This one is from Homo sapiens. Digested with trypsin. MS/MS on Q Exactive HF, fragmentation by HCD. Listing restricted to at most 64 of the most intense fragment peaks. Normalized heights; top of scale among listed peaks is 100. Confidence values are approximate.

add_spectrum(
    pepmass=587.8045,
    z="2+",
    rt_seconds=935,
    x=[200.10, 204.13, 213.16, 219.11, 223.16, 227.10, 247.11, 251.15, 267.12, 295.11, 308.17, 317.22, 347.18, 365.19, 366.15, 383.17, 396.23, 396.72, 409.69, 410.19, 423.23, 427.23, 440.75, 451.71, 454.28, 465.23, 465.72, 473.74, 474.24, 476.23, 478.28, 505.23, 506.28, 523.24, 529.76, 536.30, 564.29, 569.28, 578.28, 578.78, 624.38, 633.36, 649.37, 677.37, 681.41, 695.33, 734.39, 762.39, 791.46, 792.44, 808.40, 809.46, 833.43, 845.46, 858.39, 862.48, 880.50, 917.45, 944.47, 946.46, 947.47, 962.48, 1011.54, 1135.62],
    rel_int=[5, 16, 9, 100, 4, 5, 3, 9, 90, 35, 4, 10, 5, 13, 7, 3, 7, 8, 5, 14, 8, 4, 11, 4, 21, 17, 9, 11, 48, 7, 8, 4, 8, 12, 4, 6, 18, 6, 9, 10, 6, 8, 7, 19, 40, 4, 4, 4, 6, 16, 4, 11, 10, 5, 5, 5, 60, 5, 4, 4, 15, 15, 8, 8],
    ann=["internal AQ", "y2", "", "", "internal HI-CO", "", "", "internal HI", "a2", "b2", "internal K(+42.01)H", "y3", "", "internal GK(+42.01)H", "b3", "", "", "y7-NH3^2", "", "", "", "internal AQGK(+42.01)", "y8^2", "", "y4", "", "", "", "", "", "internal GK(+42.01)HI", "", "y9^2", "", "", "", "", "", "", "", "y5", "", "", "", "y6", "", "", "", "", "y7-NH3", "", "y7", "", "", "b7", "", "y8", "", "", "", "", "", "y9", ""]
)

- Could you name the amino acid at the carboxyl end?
  Lysine, written K.

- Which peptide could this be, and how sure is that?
  YMAQGK(+42.01)HIGK
Probability correct: 99%

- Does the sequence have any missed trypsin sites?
  No missed sites.

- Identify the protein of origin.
  Fatty acid synthase (FASN, P49327), residues 1842 to 1851.